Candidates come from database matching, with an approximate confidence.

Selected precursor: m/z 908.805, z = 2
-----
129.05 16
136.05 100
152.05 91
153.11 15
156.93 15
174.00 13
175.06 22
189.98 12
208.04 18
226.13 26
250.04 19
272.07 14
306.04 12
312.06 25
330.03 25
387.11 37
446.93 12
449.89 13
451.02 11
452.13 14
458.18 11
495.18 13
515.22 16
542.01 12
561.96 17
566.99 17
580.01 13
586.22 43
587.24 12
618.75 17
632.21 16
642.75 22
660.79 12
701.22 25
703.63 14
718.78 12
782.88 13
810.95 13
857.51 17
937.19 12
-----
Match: VDS[+79.9663]S[+79.9663]S[+79.9663]EDGVDAKPDR (very high)
Modified residues: phosphorylation on S3, phosphorylation on S4 and phosphorylation on S5
Formula: C62H104N19O38P3
Monoisotopic mass: 1815.6003 Da
Backbone bonds with an ion: 6 of 14
From protein: Caspase-7 (Casp7, P97864)
Protein positions: 14-28
Order taken from the database: V1-D7, G8-V9, P13-D14
What each peak is:
175.06 y1
272.07 y2-H2O
387.11 y3
515.22 y4
586.22 y5
587.24 y5 M+1
701.22 y6
857.51 y8

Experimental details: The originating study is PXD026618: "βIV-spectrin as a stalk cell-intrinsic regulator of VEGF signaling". Organism(s): Mus musculus. The study asks how the cytoskeletal protein betaIV-spectrin regulates sprouting angiogenesis and VEGF receptor 2 signaling. Proteomes and phosphoproteomes of control and betaIV-spectrin knockdown (shRNA) mouse embryonic endothelial cells were compared by label-free LC-MS/MS. Sample details: material: endothelial cells; extract: phosphopeptide enrichment, TiO2. The measurements were made on Orbitrap Fusion Lumos. The fragment scans are low resolution (about ±0.5 m/z).